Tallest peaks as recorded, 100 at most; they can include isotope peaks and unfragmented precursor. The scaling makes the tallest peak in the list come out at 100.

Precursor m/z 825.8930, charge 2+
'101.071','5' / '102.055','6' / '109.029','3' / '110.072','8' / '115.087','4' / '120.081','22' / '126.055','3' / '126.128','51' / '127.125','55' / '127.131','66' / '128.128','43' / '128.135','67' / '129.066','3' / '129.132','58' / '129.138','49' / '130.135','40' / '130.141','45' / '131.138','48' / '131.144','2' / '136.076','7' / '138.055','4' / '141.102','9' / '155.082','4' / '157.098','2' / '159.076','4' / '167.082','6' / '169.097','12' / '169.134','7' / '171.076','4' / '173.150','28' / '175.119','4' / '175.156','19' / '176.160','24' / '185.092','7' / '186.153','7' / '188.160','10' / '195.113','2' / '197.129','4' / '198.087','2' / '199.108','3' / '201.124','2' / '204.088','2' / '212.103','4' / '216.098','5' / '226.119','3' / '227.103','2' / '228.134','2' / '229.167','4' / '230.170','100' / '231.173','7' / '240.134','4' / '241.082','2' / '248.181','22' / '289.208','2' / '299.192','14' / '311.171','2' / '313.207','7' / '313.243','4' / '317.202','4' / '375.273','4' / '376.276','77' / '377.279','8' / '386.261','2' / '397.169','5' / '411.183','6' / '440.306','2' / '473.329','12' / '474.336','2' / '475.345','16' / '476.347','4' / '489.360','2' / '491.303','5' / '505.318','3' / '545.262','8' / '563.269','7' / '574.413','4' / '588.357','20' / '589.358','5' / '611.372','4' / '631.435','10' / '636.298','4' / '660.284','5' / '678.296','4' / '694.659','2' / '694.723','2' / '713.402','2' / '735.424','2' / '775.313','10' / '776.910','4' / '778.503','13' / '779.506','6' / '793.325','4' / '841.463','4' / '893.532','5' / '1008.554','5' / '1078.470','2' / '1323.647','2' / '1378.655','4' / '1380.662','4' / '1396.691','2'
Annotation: [(376.276, "y1 +K(tmt)"), (475.345, "y2 +V"), (574.413, "y3 +V"), (631.435, "y4 +G"), (778.503, "y5 +F"), (893.532, "y6 +D"), (1008.554, "y7 +D"), (397.169, "b1 +(tmt)-S(ph)"), (545.262, "b3-H3PO4"), (660.284, "b4-H3PO4"), (775.313, "b5-H3PO4"), (1078.470, "b8-H3PO4"), (776.910, "prec-H3PO4^2"), (120.081, "imm F"), (230.170, "tag ion"), (126.128, "reporter ion"), (127.125, "reporter ion"), (127.131, "reporter ion"), (128.128, "reporter ion"), (128.135, "reporter ion"), (129.132, "reporter ion"), (129.138, "reporter ion"), (130.135, "reporter ion"), (130.141, "reporter ion"), (131.138, "reporter ion"), (131.144, "reporter ion"), (231.173, "tag ion M+1"), (377.279, "y1 M+1"), (476.347, "y2 M+1"), (779.506, "y5 M+1")]
Call: (tmt)-S(ph)MDDDFGVVK(tmt) - secure
Modifications: a TMT 6/10/11-plex tag on the N-terminus, phosphorylation on S1 and a TMT 6/10/11-plex tag on K10 | Calculated mass: 1649.7778 Da | Cleavages seen: 8 of 9 | Protein match: Segment polarity protein dishevelled homolog DVL-3 (DVL3, Q92997) | Species: Homo sapiens | Stretches of unproven order: M2-D3

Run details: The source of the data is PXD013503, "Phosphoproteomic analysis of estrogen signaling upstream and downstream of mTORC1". Sample: Homo sapiens. Experimental condition: strain: MCF-7; material: cells; mixed conditions: estrogen; estrogen plus rapamycin. These spectra were measured on Q Exactive.